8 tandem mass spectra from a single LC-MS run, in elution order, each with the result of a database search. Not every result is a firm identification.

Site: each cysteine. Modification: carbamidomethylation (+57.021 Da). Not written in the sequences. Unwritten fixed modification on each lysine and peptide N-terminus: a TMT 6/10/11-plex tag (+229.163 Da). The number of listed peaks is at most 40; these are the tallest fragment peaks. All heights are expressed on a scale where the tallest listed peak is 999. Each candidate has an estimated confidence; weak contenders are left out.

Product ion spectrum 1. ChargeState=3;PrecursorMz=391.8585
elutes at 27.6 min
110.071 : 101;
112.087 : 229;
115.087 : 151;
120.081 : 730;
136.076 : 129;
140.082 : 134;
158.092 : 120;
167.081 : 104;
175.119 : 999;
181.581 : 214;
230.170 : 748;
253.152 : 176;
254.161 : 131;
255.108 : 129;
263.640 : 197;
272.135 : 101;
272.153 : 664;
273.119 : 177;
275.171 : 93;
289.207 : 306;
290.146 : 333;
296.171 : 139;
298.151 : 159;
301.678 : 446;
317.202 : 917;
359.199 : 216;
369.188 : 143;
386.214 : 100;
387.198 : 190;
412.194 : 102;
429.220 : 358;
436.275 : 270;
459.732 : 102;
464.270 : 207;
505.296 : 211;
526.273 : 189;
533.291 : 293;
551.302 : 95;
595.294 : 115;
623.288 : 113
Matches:
- SFS[+79.9663]PRDR (99%)
Modified residues: phosphorylation on S3; Explained intensity: 71%; Backbone bonds with an ion: 5 of 6; Protein match: peptidylprolyl isomerase (PF3D7_0812500, Q8IAW1); Taxon: Plasmodium falciparum; Residues the ladder does not order: P4-R5
Peaks accounted for: y1 (175.119) | y2 (290.146) | y4++ (272.153) | b1 (317.202) | b2 (464.270) | y1-NH3 (158.092) | y2-H2O (272.135) | y2-NH3 (273.119) | y3-NH3 (429.220) | y4-NH3 (526.273) | y4-NH3++ (263.640) | b3-H3PO4 (533.291) | a1 (289.207) | a2 (436.275) | parent-H3PO4+++ (359.199) | int(PR) (254.161) | int(PRD) (369.188) | immonium R-NH3 (112.087) | immonium F (120.081) | tag ion (230.170)

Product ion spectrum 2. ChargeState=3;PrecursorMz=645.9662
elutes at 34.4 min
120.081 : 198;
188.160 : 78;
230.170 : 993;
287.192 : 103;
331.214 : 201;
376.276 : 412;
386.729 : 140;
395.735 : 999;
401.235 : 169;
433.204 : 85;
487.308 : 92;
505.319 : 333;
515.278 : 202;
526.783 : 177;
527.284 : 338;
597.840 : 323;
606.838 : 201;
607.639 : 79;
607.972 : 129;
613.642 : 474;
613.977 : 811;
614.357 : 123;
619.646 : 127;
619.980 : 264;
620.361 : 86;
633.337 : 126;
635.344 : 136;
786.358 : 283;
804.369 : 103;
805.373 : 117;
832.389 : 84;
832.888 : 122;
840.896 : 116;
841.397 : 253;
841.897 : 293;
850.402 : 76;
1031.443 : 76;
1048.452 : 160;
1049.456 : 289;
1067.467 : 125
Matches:
- GNNSS[+79.9663]DFDEREK (55%)
- GNNS[+79.9663]SDFDEREK (45%)
Protein match: Proteasome activator 28 subunit beta, putative (PF3D7_0907700, Q8I374); Taxon: Plasmodium falciparum
Peaks accounted for under the best match: y1 (376.276) | y2 (505.319) | y3++ (331.214) | y4++ (395.735) | y6++ (526.783) | b1 (287.192) | b2 (401.235) | b3 (515.278) | y2-H2O (487.308) | y4-H2O++ (386.729) | b6-H3PO4 (786.358) | b8-H3PO4 (1048.452) | immonium F (120.081) | tag ion (230.170)

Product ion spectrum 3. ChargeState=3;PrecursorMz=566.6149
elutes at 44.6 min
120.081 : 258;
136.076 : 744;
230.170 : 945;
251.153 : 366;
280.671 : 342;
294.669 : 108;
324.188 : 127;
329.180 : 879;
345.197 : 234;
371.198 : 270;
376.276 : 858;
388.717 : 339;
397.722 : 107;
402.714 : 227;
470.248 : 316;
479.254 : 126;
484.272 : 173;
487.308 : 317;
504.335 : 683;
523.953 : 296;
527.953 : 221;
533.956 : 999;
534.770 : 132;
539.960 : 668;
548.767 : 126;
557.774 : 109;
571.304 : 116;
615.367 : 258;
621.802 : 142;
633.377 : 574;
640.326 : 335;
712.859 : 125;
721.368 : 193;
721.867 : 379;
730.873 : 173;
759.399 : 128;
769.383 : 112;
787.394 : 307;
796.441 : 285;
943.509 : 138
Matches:
- DRSS[+79.9663]FYEQK (99%)
Modified residues: phosphorylation on S4; Explained intensity: 63%; Backbone bonds with an ion: 8 of 8; Protein match: Uncharacterized protein (PF3D7_1345800, A0A5K1K976); Taxon: Plasmodium falciparum; Residues the ladder does not order: none
Peaks accounted for: y1 (376.276) | y2 (504.335) | y3 (633.377) | y4 (796.441) | y5 (943.509) | b1 (345.197) | b2++ (251.153) | b3++ (294.669) | y2-NH3 (487.308) | y3-H2O (615.367) | b2-NH3 (484.272) | b3-NH3 (571.304) | b4-H3PO4++ (329.180) | b5-H3PO4++ (402.714) | b7-H3PO4++ (548.767) | parent-H3PO4+++ (533.956) | immonium F (120.081) | immonium Y (136.076) | tag ion (230.170)

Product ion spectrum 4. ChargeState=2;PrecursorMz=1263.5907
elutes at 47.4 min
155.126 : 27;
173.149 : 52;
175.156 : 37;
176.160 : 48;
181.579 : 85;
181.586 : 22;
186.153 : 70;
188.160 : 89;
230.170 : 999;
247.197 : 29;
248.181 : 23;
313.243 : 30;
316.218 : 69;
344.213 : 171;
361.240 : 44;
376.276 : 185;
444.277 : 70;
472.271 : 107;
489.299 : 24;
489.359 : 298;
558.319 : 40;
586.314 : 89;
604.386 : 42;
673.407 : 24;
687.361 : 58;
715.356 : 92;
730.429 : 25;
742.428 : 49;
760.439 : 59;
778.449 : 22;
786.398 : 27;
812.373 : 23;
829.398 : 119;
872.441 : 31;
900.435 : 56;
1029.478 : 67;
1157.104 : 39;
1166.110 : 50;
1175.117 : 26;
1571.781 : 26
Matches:
- NQNENAEKS[+79.9663]DSS[+79.9663]DLK (80%)
- NQNENAEKS[+79.9663]DS[+79.9663]SDLK (20%)
Protein match: H/ACA ribonucleoprotein complex subunit 4, putative (PF3D7_1417500, Q8ILS0); Taxon: Plasmodium falciparum
Peaks accounted for under the best match: y1 (376.276) | y2 (489.359) | y3 (604.386) | b1 (344.213) | b2 (472.271) | b3 (586.314) | b4 (715.356) | b5 (829.398) | b6 (900.435) | b7 (1029.478) | y4-H3PO4 (673.407) | y5-H3PO4 (760.439) | b5-NH3 (812.373) | a1 (316.218) | a2 (444.277) | a3 (558.319) | a4 (687.361) | a6 (872.441) | tag ion (230.170)

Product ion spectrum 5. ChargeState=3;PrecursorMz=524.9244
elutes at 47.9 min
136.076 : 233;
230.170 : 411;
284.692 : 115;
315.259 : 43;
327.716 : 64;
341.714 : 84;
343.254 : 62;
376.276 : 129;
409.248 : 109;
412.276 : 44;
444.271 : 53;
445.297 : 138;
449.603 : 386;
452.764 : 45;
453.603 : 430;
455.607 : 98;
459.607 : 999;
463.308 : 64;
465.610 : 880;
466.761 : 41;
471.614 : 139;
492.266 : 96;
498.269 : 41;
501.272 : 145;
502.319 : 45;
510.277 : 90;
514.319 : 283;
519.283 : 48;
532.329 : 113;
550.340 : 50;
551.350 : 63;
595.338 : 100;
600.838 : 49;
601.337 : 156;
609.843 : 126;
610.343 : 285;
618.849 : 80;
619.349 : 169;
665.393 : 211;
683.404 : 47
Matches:
- LS[+79.9663]RNY[+79.9663]SSK (70%)
- LS[+79.9663]RNYSS[+79.9663]K (20%)
- LS[+79.9663]RNYS[+79.9663]SK (10%)
Protein match: Glideosome-associated protein 40, putative (PF3D7_0515700, Q8I3V1); Taxon: Plasmodium falciparum
Peaks accounted for under the best match: y1 (376.276) | y2 (463.308) | y3 (550.340) | b1 (343.254) | y2-H2O (445.297) | y3-H2O (532.329) | b2-H3PO4 (412.276) | b3-H3PO4++ (284.692) | b4-H3PO4++ (341.714) | a1 (315.259) | parent-H3PO4+++ (492.266) | immonium Y (136.076) | tag ion (230.170)

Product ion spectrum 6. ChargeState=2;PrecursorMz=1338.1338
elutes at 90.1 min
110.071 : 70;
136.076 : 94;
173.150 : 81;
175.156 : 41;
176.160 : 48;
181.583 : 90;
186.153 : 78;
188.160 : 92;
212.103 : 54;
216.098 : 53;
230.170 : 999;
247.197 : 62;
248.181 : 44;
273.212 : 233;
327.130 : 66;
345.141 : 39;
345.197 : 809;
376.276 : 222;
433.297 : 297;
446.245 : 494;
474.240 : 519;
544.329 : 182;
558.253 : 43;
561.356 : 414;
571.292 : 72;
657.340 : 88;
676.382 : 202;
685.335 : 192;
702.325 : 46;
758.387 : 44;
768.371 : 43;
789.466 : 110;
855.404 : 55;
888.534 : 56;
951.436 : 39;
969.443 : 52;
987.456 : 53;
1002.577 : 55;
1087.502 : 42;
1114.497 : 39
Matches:
- DEPNTSNYVNT[+79.9663]ENVIDQGK (40%)
- DEPNTSNY[+79.9663]VNTENVIDQGK (35%)
- DEPNTS[+79.9663]NYVNTENVIDQGK (10%)
- DEPNT[+79.9663]SNYVNTENVIDQGK (10%)
Protein match: Uncharacterized protein (PF3D7_0822900, Q8IB63); Taxon: Plasmodium falciparum
Peaks accounted for under the best match: y1 (376.276) | y2 (433.297) | y3 (561.356) | y4 (676.382) | y5 (789.466) | y6 (888.534) | y7 (1002.577) | b1 (345.197) | b2 (474.240) | b3 (571.292) | b4 (685.335) | b7 (987.456) | y3-NH3 (544.329) | b5-H2O (768.371) | b6-H2O (855.404) | b7-H2O (969.443) | a2 (446.245) | a4 (657.340) | int(PN) (212.103) | int(NT) (216.098) | immonium Y (136.076) | tag ion (230.170)

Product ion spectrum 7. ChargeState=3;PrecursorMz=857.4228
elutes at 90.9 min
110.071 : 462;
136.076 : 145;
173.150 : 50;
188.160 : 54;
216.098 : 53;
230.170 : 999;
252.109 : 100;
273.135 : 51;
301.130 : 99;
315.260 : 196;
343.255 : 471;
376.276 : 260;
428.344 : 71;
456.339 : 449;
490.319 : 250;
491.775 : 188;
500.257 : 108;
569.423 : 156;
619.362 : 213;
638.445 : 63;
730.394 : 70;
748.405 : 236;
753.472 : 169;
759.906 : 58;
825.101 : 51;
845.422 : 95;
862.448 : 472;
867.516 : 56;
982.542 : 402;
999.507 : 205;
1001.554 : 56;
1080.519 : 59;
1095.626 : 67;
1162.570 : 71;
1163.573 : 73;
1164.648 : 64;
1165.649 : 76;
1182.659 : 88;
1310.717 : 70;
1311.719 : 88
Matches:
- LILS[+79.9663]DNDLSQYHNEENK (99%)
Modified residues: phosphorylation on S4; Explained intensity: 91%; Backbone bonds with an ion: 11 of 16; Protein match: Phosphatidylinositol transfer protein, putative (PF3D7_1351000, Q8IDI9); Taxon: Plasmodium falciparum; Residues the ladder does not order: S4-D7, L8-Q10
Peaks accounted for: y1 (376.276) | y2 (490.319) | y3 (619.362) | y4 (748.405) | y5 (862.448) | y6 (999.507) | y6++ (500.257) | y7 (1162.570) | b1 (343.255) | b2 (456.339) | b3 (569.423) | b7 (1080.519) | y4-H2O (730.394) | y5-NH3 (845.422) | b4-H3PO4 (638.445) | b5-H3PO4 (753.472) | b6-H3PO4 (867.516) | b7-H3PO4 (982.542) | b8-H3PO4 (1095.626) | b9-H3PO4 (1182.659) | b10-H3PO4 (1310.717) | a1 (315.260) | a2 (428.344) | int(SQ) (216.098) | int(HN) (252.109) | int(YH-CO) (273.135) | int(YH) (301.130) | immonium H (110.071) | immonium Y (136.076) | tag ion (230.170) | y7 isotope (1163.573) | b10-H3PO4 isotope (1311.719)

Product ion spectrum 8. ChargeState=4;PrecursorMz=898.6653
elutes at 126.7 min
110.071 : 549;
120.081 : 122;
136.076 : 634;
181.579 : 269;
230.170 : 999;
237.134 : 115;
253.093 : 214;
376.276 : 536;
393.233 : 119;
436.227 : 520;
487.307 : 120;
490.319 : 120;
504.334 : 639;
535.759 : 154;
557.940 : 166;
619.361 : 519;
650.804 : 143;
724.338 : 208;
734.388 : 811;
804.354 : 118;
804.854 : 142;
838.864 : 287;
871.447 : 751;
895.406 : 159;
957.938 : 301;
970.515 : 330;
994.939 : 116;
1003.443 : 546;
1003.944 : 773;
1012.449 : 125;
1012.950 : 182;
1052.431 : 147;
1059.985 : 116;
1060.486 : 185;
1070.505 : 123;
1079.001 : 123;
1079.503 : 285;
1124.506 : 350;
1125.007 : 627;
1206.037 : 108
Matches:
- YNYERDETFCS[+79.9663]LTDLEYIVHDDQK (98%)
Modified residues: phosphorylation on S11; Explained intensity: 87%; Backbone bonds with an ion: 12 of 23; Protein match: Uncharacterized protein (PF3D7_1217500, Q8I5N3); Taxon: Plasmodium falciparum; Residues the ladder does not order: N2-D6, E7-T8, S11-D14, L15-I18
Peaks accounted for: y1 (376.276) | y2 (504.334) | y3 (619.361) | y4 (734.388) | y5 (871.447) | y5++ (436.227) | y6 (970.515) | b1 (393.233) | b6 (1070.505) | b6++ (535.759) | b8++ (650.804) | b9++ (724.338) | b10++ (804.354) | b14++ (1052.431) | y2-NH3 (487.307) | b11-H3PO4++ (838.864) | b12-H3PO4++ (895.406) | b14-H3PO4++ (1003.443) | b15-H3PO4++ (1059.985) | b16-H3PO4++ (1124.506) | b17-H3PO4++ (1206.037) | int(VH) (237.134) | int(HD) (253.093) | immonium H (110.071) | immonium F (120.081) | immonium Y (136.076) | tag ion (230.170) | b10++ isotope (804.854) | b14-H3PO4++ isotope (1003.944) | b15-H3PO4++ isotope (1060.486) | b16-H3PO4++ isotope (1125.007)

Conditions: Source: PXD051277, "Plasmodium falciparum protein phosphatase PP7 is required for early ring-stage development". The origin of the sample is Plasmodium falciparum 3D7. Experimental condition: strain: 3D7 DiCre PP7-HA:loxP; material: schizonts (saponin-lysed parasite pellet); medium: RPMI 1640 with Albumax II in human erythrocytes; extract: SMOAC phosphopeptide enrichment, basic reversed-phase fractionation; tmt channels: vehicle (DMSO) vs rapamycin-induced PP7 disruption, 5 each; fraction: fraction 4. The peptides come from proteins digested with trypsin. Spectra were acquired by HCD fragmentation; the instrument was Orbitrap Eclipse.